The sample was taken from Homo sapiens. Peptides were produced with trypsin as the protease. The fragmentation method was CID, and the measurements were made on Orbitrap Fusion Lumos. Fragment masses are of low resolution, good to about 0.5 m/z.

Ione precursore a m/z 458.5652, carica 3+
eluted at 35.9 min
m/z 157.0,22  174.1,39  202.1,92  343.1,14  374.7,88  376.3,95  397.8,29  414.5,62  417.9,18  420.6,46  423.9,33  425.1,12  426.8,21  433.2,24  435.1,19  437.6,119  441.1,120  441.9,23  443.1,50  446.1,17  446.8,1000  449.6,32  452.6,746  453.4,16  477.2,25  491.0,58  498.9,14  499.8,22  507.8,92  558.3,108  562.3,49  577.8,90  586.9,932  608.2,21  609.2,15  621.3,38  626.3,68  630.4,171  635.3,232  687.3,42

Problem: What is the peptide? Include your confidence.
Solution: NSGTEHWWK[TMT6plex] [high, 99%]

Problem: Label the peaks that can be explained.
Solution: a2 = 174.1 | b2 = 202.1 | y3++ = 374.7 | y1 = 376.3 | parent-H2O+++ = 452.6 | b8++ = 499.8 | y5++ = 507.8 | y6++ = 558.3 | y2 = 562.3 | y7-H2O++ = 577.8 | y7++ = 586.9 | b6-H2O = 608.2 | b6 = 626.3 | y8++ = 630.4

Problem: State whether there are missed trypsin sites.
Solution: The peptide contains none.

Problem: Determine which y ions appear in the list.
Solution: y1, y2, y3, y5, y6, y7 and y8.

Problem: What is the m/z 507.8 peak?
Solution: m/z 507.8 = y5++; the last 5 residues (EHWWK), charge 2+.